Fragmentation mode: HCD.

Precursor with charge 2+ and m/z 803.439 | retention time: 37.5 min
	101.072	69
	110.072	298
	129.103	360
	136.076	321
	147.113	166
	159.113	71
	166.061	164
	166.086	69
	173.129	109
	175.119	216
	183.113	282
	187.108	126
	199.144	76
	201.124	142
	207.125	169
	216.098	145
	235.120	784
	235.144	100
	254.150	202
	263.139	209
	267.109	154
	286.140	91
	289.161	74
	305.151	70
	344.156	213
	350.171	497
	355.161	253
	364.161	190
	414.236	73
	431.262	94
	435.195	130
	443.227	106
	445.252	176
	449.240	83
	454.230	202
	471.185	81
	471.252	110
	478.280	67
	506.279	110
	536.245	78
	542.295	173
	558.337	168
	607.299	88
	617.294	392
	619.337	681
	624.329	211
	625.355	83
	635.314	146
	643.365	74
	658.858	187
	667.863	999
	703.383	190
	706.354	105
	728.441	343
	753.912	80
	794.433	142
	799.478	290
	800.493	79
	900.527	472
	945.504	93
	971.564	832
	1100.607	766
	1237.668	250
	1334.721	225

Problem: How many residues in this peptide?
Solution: 16 residues in total.

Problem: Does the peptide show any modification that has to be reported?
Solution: The answer is no.

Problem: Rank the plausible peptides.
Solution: VTAPHEATAGIIGVNR, probability 99%

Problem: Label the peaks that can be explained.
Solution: 110.072 is imm H; 173.129 is a2; 175.119 is y1; 183.113 is b2-18; 201.124 is b2; 207.125 is int. PH-28; 235.120 is int. PH; 254.150 is b3-18; 267.109 is int. HE; 289.161 is y2; 364.161 is int. PHE; 445.252 is y4; 536.245 is int. PHEAT; 542.295 is y11-17^2+; 558.337 is y5; 619.337 is y12^2+; 635.314 is b6; 658.858 is y13-18^2+; 667.863 is y13^2+; 703.383 is y14^2+; 706.354 is b7; 728.441 is y7; 753.912 is y15^2+; 794.433 is parent-18^2+; 799.478 is y8; 900.527 is y9; 971.564 is y10; 1100.607 is y11; 1237.668 is y12; 1334.721 is y13